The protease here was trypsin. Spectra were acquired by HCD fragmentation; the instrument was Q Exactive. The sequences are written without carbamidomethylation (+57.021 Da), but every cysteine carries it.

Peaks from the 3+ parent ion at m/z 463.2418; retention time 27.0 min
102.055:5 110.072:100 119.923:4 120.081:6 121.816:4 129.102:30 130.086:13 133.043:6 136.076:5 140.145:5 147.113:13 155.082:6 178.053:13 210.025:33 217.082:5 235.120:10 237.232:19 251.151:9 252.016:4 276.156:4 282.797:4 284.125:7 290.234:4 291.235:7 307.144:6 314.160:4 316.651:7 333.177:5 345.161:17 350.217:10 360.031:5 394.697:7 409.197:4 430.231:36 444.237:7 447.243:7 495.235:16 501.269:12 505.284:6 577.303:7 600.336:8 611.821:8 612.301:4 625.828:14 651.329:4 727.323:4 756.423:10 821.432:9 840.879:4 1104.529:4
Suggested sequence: HPPYHGVVAPGEK [99%]
Matched intensity: 66% | Cleavages seen: 11 of 12 | Observed mass: 1386.704 Da | Order taken from the database: P3-Y4
Peak identities: immonium E at 102.06; immonium H at 110.07; y1-H2O at 129.10; y1-NH3 at 130.09; immonium Y at 136.08; y1 at 147.11; internal-PG at 155.08; b2 at 235.12; y2 at 276.16; internal-PGE at 284.13; b3-H2O at 314.16; b5^2+ at 316.65; y3 at 333.18; b6^2+ at 345.16; b7^2+ at 394.70; y4 at 430.23; b8^2+ at 444.24; y9^2+ at 447.24; b4 at 495.24; y5 at 501.27; y11^2+ at 577.30; y6 at 600.34; b12-H2O^2+ at 612.30; y12^2+ at 625.83; internal-PPYHGV at 651.33; y8 at 756.42